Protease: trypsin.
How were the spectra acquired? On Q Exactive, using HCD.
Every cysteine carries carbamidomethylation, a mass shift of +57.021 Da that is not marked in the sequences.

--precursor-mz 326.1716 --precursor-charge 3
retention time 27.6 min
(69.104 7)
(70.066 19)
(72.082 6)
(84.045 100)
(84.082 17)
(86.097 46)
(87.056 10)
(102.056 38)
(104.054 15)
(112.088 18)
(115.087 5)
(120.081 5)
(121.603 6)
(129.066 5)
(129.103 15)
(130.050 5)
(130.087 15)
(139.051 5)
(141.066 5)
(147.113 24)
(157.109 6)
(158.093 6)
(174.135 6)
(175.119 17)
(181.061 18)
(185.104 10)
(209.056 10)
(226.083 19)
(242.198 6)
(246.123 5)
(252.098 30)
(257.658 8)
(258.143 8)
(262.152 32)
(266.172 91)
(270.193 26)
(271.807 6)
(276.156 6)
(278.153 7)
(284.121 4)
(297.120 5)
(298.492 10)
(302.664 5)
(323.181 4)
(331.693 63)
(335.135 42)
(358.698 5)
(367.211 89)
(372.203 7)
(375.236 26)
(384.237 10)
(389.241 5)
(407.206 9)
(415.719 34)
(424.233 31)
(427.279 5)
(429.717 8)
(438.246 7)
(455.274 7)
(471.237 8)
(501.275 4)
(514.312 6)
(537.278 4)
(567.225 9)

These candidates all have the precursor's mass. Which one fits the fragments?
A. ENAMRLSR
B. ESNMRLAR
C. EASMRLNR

Selected: A, ENAMRLSR. Count the b and y ions that match: 7 for A, 2 for B and 2 for C.

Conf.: near certain, 99%
Assigned peaks: 84.045 (E-H2O immonium) | 86.097 (L/I immonium) | 87.056 (N immonium) | 102.056 (a_1) | 104.054 (M immonium) | 112.088 (R-NH3 immonium) | 157.109 (y_1-H2O) | 158.093 (y_1-NH3) | 175.119 (y_1) | 226.083 (b_2-H2O) | 242.198 (int RL-CO) | 257.658 (y_4-NH3++) | 262.152 (y_2) | 266.172 (y_4++) | 270.193 (int RL) | 297.120 (b_3-H2O) | 323.181 (y_5-NH3++) | 331.693 (y_5++) | 358.698 (y_6-NH3++) | 367.211 (y_6++) | 375.236 (y_3) | 415.719 (y_7-NH3++) | 424.233 (y_7++) | 514.312 (y_4-NH3)